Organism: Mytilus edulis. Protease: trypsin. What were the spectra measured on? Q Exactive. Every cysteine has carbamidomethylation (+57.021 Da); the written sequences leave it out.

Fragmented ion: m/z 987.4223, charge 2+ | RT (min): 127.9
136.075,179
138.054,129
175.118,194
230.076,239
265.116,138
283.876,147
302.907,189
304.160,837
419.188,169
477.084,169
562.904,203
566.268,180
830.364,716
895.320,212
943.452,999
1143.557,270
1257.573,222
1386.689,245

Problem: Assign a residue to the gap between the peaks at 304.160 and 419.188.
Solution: A residue mass of 115.027, that of aspartate (D), matches the observed gap of 115.028.

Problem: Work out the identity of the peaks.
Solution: y1 +R 175.118 | y2 +E 304.160 | y3 +D 419.188 | y6 +TYF 830.364 | y7 +L 943.452 | y9 +TV 1143.557 | b2 +DN 230.076 | internal TY 265.116 | immonium Y 136.075

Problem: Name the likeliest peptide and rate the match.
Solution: DNNDEENTVLTYFDER [firm]